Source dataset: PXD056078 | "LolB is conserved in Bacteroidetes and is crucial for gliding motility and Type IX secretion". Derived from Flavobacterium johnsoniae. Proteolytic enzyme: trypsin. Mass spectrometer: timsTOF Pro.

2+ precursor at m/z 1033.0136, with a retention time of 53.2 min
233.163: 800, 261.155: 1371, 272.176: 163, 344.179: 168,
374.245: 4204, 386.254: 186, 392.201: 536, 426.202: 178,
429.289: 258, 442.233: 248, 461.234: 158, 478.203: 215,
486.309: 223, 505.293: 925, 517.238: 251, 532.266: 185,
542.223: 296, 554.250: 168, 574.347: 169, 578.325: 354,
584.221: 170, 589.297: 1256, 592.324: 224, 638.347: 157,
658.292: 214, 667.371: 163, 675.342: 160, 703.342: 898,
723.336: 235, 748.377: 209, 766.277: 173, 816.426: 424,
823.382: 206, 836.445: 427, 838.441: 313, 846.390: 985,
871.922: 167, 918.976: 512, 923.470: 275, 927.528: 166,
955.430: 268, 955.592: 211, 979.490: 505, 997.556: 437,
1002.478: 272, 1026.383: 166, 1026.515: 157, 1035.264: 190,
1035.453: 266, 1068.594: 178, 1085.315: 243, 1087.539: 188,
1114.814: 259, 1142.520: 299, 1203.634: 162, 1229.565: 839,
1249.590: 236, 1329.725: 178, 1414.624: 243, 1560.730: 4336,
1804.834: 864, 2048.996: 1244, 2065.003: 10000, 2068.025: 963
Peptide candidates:
- LFLMPYASYYLNAGEGQK, probability 0.99
Elemental formula: C97H141N21O27S
Monoisotopic mass: 2064.0026 Da
Precursor mass error: +4.8 ppm
Intensity explained: 71%
Bonds covered: 10 of 17
From protein: Carbohydrate family 9 binding domain-like (SAMN05444388_101140, A0A1M5FWE4)
Position in protein: 231-248
Organism: Flavobacterium johnsoniae
Peaks accounted for:
461.234	y(4)
589.297	y(6)
703.342	y(7)
816.426	y(8)
979.490	y(9)
1229.565	y(11)
1560.730	y(14)
846.390	y(15)(2+)
1804.834	y(16)
261.155	b(2)
374.245	b(3)
505.293	b(4)
836.445	b(7)
923.470	b(8)
1249.590	b(10)
723.336	y(13)-H2O(2+)
233.163	a(2)
2065.003	prec
392.201	internal FLM